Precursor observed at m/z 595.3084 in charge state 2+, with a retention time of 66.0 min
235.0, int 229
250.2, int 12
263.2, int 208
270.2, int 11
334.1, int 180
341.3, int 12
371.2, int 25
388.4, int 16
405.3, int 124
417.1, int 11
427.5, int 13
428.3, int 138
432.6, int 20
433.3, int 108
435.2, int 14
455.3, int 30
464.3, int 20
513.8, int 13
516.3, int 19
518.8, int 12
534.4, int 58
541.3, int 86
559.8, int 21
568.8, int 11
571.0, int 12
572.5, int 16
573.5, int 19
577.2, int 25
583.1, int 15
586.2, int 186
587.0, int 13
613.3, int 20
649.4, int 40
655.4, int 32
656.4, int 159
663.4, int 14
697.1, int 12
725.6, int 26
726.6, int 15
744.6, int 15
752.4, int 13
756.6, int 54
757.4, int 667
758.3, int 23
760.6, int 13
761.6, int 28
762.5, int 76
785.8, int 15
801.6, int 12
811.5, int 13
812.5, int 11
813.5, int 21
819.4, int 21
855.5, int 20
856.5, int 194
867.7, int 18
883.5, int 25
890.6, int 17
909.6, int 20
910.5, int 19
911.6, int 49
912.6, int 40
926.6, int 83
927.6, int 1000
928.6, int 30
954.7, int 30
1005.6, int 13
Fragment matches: 263.2 (b2), 334.1 (b3), 371.2 (y3), 405.3 (a4), 428.3 (y4), 433.3 (b4), 455.3 (y9-H2O^2), 534.4 (b5), 541.3 (y5), 586.2 (precursor-H2O^2), 649.4 (b6), 656.4 (y6), 757.4 (y7), 758.3 (y7 isotope), 762.5 (b7), 819.4 (b8), 856.5 (y8), 909.6 (y9-H2O), 927.6 (y9), 928.6 (y9 isotope)
Shortlist:
1. YVAVTDLGADR[Label:13C(6)15N(4)]: 99%
Modified residues: a heavy SILAC label on R11
Elemental formula: C45[13C]6H82N10[15N]4O18
Taxon: Staphylococcus aureus
Observed mass: 1188.602 Da

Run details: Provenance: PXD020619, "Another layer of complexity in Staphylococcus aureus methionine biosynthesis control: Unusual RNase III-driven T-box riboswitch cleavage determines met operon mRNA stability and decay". Taxonomy: Staphylococcus aureus subsp. aureus str. Newman. Proteins were cut into peptides with trypsin. The peptide ions were fragmented by CID. Fragment tolerance: 0.5 m/z.